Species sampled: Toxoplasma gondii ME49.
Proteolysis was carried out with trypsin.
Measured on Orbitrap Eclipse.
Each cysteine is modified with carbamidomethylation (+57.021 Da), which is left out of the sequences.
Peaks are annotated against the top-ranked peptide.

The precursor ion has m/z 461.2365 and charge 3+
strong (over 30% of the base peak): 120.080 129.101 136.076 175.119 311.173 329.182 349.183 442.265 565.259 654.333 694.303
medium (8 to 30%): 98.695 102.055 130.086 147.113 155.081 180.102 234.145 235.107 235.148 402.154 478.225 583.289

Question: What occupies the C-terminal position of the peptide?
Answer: R = arginine.

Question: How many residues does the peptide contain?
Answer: The peptide has 12 residues.

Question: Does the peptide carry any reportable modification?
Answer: Modifications to report: none.

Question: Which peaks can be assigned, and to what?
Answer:
175.12	y1 +R
349.18	y3 +SS
478.23	y4 +E
565.26	y5 +S
694.30	y6 +E
329.18	b3 +LTN
442.27	b4 +L
311.17	b3-H2O
102.06	immonium E
120.08	immonium F

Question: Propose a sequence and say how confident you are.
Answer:
- LTNLVFESESSR - 0.99

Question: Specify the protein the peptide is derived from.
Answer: Eukaryotic translation initiation factor 3 subunit C (TGME49_294620, S8GL66), residues 552 to 563.

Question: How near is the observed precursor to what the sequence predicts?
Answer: Calculated m/z: 461.2368; error: -0.6 ppm.

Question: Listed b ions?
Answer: b3 and b4.

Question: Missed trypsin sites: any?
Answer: It has none.